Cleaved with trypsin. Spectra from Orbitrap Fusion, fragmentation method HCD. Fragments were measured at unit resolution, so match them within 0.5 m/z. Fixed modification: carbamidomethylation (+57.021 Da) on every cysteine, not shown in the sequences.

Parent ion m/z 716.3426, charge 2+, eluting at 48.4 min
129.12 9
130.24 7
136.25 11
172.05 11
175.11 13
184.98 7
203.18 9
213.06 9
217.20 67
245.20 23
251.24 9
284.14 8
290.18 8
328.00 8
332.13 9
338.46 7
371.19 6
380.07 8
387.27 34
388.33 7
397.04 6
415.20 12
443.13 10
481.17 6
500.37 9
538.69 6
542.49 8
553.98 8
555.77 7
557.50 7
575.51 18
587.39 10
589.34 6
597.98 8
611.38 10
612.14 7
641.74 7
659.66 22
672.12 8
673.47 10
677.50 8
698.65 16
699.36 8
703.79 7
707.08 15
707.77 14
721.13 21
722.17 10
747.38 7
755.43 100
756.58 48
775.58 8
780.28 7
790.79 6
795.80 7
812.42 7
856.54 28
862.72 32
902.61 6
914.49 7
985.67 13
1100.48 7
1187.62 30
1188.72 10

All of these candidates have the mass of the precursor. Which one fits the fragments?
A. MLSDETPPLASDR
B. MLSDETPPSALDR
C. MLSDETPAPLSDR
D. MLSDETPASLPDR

Option D. For the b and y ions, the match counts are 10 for A, 10 for B, 11 for C and 13 for D.

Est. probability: 0.99
Annotated peaks: 175.11 is y1; 290.18 is y2; 387.27 is y3; 500.37 is y4; 587.39 is y5; 755.43 is y7; 856.54 is y8; 985.67 is y9; 1100.48 is y10; 1187.62 is y11; 245.20 is b2; 332.13 is b3; 677.50 is b6; 914.49 is b9-H2O; 217.20 is a2; 388.33 is y3 iso1; 756.58 is y7 iso1; 1188.72 is y11 iso1